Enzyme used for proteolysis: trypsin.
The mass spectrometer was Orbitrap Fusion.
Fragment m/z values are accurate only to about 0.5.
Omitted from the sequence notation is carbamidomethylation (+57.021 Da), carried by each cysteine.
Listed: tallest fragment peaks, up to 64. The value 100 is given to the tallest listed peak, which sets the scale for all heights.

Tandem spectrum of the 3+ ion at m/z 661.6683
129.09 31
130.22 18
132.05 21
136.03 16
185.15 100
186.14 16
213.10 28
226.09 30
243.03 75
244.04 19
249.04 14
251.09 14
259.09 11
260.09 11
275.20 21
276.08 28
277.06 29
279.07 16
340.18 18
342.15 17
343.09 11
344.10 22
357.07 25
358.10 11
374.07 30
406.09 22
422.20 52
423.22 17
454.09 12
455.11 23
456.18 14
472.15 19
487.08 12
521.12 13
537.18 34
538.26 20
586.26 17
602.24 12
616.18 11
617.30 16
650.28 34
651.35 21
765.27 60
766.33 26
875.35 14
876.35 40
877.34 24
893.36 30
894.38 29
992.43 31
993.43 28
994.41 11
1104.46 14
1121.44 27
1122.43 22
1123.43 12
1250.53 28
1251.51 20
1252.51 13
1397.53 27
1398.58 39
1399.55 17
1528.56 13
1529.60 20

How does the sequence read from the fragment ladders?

The precursor at m/z 661.6683 with charge 3+ has a neutral mass of 1981.983 Da.

The y-ion series, read from the C-terminus, with a start of 19.018 (water plus a proton):
y2 275.20: +256.18 = possibly K/Q + K/Q
y3 422.20: +147.00 = F
y4 537.18: +114.98 = D
y5 650.28: +113.10 = L/I
y6 765.27: +114.99 = D
y7 893.36: +128.09 = K/Q
y8 992.43: +99.07 = V
y9 1121.44: +129.01 = E
y10 1250.53: +129.09 = E
y11 1397.53: +147.00 = F
y12 1528.56: +131.03 = M
Gap between the last y ion and the whole peptide (MH+): 454.43 = a gap of unknown composition

Take a proton (1.007) as the start and read the b series from the N-terminus:
b2 213.10: +212.09 = maybe D + P, or L/I + V; order not shown
b4 455.11: +242.01 = maybe E + L/I, or K/Q + N; order not shown
b5 586.26: +131.15 = M

These singly charged ions give only part of the sequence: <gap 212.09><gap 242.01>MFEEV(K/Q)DLDF<gap 256.18>. L = Leu or Ile.

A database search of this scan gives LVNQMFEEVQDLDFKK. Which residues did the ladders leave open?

LV accounts for the 212.09 gap (calc. 212.152).
NQ accounts for the 242.01 gap (calc. 242.102).
KK accounts for the 256.18 gap (calc. 256.190).
The whole peptide comes to 1981.982 Da, against 1981.983 measured.

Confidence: near certain
Annotation: 275.20 y2; 422.20 y3; 537.18 y4; 650.28 y5; 765.27 y6; 893.36 y7; 992.43 y8; 1121.44 y9; 1250.53 y10; 1397.53 y11; 1528.56 y12; 213.10 b2; 455.11 b4; 586.26 b5; 129.09 y1-H2O; 875.35 y7-H2O; 876.35 y7-NH3; 1104.46 y9-NH3; 487.08 b8-H2O^2+; 185.15 a2; 423.22 y3 iso1; 766.33 y6 iso1; 877.34 y7-NH3 iso1; 1122.43 y9 iso1; 1251.51 y10 iso1